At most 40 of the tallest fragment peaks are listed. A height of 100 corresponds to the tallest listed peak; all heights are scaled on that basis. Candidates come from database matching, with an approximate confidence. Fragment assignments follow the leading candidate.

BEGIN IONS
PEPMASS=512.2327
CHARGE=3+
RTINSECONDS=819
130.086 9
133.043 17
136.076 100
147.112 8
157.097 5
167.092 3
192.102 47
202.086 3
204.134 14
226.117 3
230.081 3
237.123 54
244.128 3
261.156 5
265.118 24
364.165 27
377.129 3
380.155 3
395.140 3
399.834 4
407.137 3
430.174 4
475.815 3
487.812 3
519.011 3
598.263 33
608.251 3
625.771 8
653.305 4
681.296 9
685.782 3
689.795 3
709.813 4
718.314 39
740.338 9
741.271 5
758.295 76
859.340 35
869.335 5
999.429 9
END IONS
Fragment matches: 147.11 y1, 261.16 y2, 653.31 y6, 740.34 y7, 999.43 y9, 625.77 y11^2, 689.80 y12^2, 718.31 y13^2, 157.10 b2, 130.09 y1-NH3, 244.13 y2-NH3, 685.78 b13-H2O^2, 133.04 imm C(cam)
Peptide candidates:
1) VGQGH[+57.0215]C[+57.0215]VSGMGFNK | medium
Precursor neutral mass: 1533.676 Da

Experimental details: Source species: Homo sapiens. The sample: strain: HEK293T; material: recombinant protein purified from conditioned medium; genotype: wild type; protein: FBN2 C-terminal fragment. The digestion used trypsin. The spectra come from Q Exactive, and fragmentation was by HCD.